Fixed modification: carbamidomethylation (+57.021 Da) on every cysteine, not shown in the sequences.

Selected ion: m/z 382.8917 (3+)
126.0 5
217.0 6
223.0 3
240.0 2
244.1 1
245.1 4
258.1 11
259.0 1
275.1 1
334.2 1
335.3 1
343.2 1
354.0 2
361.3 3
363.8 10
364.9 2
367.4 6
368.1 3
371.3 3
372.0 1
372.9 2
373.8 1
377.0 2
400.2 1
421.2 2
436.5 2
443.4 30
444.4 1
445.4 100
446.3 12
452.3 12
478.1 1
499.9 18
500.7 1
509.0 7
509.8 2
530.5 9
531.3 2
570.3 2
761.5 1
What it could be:
1. SK(ac)YGVK(ac)RPK	high, 85%
2. none of these	very low, 15%
Modifications: acetylation on K2 and acetylation on K6; Molecular formula: C52H87N15O14; Mass error: -2.1 ppm; Intensity explained: 62%; Cleavages seen: 4 of 8; Observed mass: 1145.653 Da; Stretches of unproven order: G4-R7, P8-K9
Fragment ions: 258.1 = b2, 363.8 = y6²⁺, 443.4 = b7-H2O²⁺, 445.4 = y7²⁺, 452.3 = b7²⁺, 530.5 = y8²⁺

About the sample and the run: Digestion of the proteins employed trypsin. Tandem mass spectra were obtained on LTQ Orbitrap Elite by means of CID fragmentation. Fragments were measured at unit resolution, so match them within 0.5 m/z.